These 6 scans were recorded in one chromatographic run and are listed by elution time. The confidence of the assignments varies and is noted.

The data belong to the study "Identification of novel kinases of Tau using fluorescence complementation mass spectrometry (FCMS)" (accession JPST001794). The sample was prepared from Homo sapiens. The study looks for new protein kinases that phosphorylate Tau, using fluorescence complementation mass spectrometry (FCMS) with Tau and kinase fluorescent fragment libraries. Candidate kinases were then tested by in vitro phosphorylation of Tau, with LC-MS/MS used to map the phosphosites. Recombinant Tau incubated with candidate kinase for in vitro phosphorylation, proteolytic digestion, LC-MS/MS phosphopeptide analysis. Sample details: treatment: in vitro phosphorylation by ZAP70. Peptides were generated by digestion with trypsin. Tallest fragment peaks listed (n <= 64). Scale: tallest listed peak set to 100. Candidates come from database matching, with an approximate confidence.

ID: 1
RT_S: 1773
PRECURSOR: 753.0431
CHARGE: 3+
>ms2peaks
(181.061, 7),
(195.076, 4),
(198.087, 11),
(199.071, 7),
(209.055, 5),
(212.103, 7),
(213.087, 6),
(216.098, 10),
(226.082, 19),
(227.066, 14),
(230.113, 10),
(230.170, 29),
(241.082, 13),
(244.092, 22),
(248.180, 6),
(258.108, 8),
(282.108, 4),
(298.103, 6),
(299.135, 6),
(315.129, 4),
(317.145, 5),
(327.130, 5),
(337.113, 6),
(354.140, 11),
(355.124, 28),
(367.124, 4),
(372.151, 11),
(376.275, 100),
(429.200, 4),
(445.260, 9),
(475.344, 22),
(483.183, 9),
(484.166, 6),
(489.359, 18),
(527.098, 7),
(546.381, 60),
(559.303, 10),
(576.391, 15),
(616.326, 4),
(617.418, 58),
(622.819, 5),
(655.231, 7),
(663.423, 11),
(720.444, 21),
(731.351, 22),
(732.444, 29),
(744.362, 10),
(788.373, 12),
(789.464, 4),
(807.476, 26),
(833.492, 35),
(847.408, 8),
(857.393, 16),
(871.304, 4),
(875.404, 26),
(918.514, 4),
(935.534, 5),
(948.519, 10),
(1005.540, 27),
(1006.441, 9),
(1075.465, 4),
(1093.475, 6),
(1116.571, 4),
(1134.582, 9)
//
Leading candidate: [TMT6plex]-SGANGDGSMSQTQSGSTVK[TMT6plex], probability 99%
Peak annotations: 376.275 y_1 | 475.344 y_2 | 576.391 y_3 | 663.423 y_4 | 720.444 y_5 | 807.476 y_6 | 935.534 y_7 | 445.260 b_3 | 559.303 b_4 | 616.326 b_5 | 731.351 b_6 | 788.373 b_7 | 875.404 b_8 | 1006.441 b_9 | 1093.475 b_10 | 789.464 y_6-H2O | 918.514 y_7-NH3 | 857.393 b_8-H2O | 1075.465 b_10-H2O | 847.408 a_8 | 299.135 int. SQT-H2O | 317.145 int. SQT | 230.170 cleaved tag

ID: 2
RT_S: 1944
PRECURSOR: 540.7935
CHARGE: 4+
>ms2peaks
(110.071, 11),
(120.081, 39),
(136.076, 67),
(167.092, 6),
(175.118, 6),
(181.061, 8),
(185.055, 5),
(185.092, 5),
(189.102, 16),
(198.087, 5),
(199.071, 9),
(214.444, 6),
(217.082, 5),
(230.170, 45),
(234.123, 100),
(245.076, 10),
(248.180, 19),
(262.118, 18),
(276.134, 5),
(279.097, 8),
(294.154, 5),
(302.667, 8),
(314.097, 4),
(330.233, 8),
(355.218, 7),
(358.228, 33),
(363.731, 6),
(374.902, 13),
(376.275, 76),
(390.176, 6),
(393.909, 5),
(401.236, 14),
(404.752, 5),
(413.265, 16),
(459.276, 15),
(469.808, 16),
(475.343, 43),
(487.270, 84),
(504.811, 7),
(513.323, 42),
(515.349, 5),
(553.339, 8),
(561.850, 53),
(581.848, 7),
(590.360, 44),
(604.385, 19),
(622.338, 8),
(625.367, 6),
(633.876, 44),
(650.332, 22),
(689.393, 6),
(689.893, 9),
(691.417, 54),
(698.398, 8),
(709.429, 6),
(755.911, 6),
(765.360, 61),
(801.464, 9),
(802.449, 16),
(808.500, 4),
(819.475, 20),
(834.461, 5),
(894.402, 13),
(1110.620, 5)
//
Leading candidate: [TMT6plex]-QEYDESGPSIVH[Carbamidomethyl]RK[TMT6plex], probability 75%
Peak annotations: 376.275 y_1 | 363.731 y_3^2 | 413.265 y_4^2 | 469.808 y_5^2 | 513.323 y_6^2 | 561.850 y_7^2 | 374.902 y_7^3 | 590.360 y_8^2 | 393.909 y_8^3 | 633.876 y_9^2 | 698.398 y_10^2 | 755.911 y_11^2 | 358.228 b_1 | 487.270 b_2 | 650.332 b_3 | 765.360 b_4 | 894.402 b_5 | 515.349 y_2-NH3 | 709.429 y_3-NH3 | 355.218 y_3-NH3^2 | 808.500 y_4-NH3 | 404.752 y_4-NH3^2 | 504.811 y_6-NH3^2 | 553.339 y_7-NH3^2 | 581.848 y_8-NH3^2 | 625.367 y_9-NH3^2 | 689.393 y_10-H2O^2 | 330.233 a_1 | 459.276 a_2 | 622.338 a_3 | 185.092 int. PS | 199.071 int. ES-H2O | 217.082 int. ES | 245.076 int. DE | 279.097 int. YD | 294.154 int. VH[Carbamidomethyl] | 110.071 imm(H) | 136.076 imm(Y) | 230.170 cleaved tag | 689.893 y_10-H2O^2 iso1

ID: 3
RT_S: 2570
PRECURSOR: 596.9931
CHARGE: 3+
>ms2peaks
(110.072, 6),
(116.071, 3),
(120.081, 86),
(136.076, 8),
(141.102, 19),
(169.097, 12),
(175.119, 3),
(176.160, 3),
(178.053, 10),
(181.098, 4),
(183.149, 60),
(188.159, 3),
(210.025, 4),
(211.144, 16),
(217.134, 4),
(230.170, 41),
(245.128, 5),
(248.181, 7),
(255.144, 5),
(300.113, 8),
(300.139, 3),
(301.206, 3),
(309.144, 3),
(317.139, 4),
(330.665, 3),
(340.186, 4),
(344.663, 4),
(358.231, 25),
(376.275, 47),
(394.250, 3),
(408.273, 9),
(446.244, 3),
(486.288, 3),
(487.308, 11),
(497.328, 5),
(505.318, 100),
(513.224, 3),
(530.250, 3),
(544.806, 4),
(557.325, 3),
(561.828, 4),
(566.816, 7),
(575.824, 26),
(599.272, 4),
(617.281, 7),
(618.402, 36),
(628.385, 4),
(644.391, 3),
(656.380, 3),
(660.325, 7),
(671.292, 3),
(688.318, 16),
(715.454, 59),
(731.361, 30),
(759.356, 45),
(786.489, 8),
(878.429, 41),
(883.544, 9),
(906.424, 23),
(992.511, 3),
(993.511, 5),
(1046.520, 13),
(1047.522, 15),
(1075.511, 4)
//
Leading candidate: C[Carbamidomethyl]RVNSAAFPAPIEK[TMT6plex], probability 99%
Peak annotations: 376.275 y_1 | 505.318 y_2 | 618.402 y_3 | 715.454 y_4 | 358.231 y_4^2 | 786.489 y_5 | 883.544 y_6 | 317.139 b_2 | 530.250 b_4 | 617.281 b_5 | 309.144 b_5^2 | 688.318 b_6 | 344.663 b_6^2 | 759.356 b_7 | 906.424 b_8 | 487.308 y_2-H2O | 300.113 b_2-NH3 | 513.224 b_4-NH3 | 599.272 b_5-H2O | 300.139 b_5-H2O^2 | 671.292 b_6-NH3 | 660.325 a_6 | 731.361 a_7 | 878.429 a_8 | 141.102 int. PA-CO | 169.097 int. PA | 183.149 int. PI-CO | 211.144 int. PI | 217.134 int. FP-CO | 245.128 int. FP | 340.186 int. PIE | 120.081 imm(F) | 230.170 cleaved tag

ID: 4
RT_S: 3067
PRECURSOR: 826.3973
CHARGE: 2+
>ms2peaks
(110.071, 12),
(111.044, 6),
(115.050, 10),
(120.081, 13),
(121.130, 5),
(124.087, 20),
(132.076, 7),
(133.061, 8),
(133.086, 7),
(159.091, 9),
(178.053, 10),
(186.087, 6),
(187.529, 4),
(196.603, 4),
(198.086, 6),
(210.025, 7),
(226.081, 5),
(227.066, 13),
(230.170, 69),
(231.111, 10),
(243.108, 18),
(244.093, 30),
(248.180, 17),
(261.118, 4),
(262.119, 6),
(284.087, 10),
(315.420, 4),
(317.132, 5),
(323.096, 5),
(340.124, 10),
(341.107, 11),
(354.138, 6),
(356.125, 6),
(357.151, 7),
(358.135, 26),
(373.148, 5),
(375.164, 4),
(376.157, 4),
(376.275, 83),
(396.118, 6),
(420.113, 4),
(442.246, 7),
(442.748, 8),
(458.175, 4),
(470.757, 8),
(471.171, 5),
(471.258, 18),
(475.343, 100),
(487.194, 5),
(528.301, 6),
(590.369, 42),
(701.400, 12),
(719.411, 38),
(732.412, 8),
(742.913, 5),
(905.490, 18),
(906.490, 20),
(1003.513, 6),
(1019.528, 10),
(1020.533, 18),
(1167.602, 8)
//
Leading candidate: GGQDQFNWEDVK[TMT6plex], probability 99%
Peak annotations: 376.275 y_1 | 475.343 y_2 | 590.369 y_3 | 719.411 y_4 | 905.490 y_5 | 1019.528 y_6 | 115.050 b_2 | 243.108 b_3 | 358.135 b_4 | 701.400 y_4-H2O | 226.081 b_3-NH3 | 340.124 b_4-H2O | 341.107 b_4-NH3 | 186.087 int. GQ | 244.093 int. QD | 262.119 int. FN | 120.081 imm(F) | 159.091 imm(W) | 230.170 cleaved tag | 906.490 y_5 iso1

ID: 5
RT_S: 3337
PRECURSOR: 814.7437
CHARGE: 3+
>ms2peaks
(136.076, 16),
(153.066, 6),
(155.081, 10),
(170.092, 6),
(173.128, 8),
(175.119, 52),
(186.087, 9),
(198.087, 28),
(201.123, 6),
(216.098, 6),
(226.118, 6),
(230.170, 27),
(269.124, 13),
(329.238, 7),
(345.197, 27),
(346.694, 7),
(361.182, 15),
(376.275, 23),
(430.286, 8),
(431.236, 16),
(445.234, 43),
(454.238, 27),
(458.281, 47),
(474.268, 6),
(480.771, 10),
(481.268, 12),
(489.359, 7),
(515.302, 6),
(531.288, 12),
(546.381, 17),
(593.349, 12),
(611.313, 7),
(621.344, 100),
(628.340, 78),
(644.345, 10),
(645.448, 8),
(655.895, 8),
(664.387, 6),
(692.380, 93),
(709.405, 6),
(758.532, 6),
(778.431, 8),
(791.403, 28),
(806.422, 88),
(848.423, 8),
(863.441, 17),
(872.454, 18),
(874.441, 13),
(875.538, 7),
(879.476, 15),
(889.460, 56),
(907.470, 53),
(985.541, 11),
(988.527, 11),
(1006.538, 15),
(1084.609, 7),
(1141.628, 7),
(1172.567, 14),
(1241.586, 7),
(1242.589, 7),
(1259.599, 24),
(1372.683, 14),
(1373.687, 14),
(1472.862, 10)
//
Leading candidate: [TMT6plex]-DLYANTVLSGGT[Dehydrated]TM[Oxidation]YPGIADR, probability 35%; alternatively [TMT6plex]-DLYANTVLSGGTT[Dehydrated]M[Oxidation]YPGIADR, probability 35%; alternatively [TMT6plex]-DLYANTVLS[Dehydrated]GGTTM[Oxidation]YPGIADR, probability 15%
Positional isomers that this scan does not fully resolve.
Peak annotations (top candidate): 175.119 y_1 | 361.182 y_3 | 474.268 y_4 | 531.288 y_5 | 628.340 y_6 | 791.403 y_7 | 345.197 b_1 | 458.281 b_2 | 621.344 b_3 | 692.380 b_4 | 806.422 b_5 | 907.470 b_6 | 1006.538 b_7 | 611.313 y_6-NH3 | 874.441 y_8-CH4SO | 1172.567 y_12-CH4SO | 1259.599 y_13-CH4SO | 1372.683 y_14-CH4SO | 889.460 b_6-H2O | 988.527 b_7-H2O | 430.286 a_2 | 593.349 a_3 | 664.387 a_4 | 778.431 a_5 | 879.476 a_6 | 155.081 int. PG | 173.128 int. TV-CO | 186.087 int. AN | 198.087 int. GGT[Dehydrated] | 201.123 int. TV | 216.098 int. NT | 136.076 imm(Y) | 230.170 cleaved tag | 1373.687 y_14-CH4SO iso1

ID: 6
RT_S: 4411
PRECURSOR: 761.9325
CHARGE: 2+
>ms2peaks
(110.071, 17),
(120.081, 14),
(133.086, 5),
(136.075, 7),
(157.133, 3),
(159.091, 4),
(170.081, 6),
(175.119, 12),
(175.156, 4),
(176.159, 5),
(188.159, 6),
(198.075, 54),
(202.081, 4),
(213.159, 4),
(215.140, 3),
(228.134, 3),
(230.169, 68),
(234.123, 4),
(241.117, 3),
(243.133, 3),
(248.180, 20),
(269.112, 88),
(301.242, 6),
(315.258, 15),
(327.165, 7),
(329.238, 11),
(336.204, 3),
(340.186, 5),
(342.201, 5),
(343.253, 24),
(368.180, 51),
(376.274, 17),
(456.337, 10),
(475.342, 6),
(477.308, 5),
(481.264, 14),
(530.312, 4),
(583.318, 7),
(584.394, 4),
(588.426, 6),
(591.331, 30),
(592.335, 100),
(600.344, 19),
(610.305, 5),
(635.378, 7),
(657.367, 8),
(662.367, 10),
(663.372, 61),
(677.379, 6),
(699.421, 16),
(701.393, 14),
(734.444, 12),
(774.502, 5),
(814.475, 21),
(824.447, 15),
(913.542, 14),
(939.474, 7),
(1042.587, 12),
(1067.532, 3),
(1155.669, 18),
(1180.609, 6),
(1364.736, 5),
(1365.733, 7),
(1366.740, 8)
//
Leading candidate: [TMT6plex]-LLQDFFN[Ammonia-loss]GK[TMT6plex], probability 40%
Peak annotations: 376.274 y_1 | 530.312 y_3 | 677.379 y_4 | 824.447 y_5 | 939.474 y_6 | 1067.532 y_7 | 1180.609 y_8 | 343.253 b_1 | 456.337 b_2 | 584.394 b_3 | 699.421 b_4 | 315.258 a_1 | 120.081 imm(F) | 230.169 cleaved tag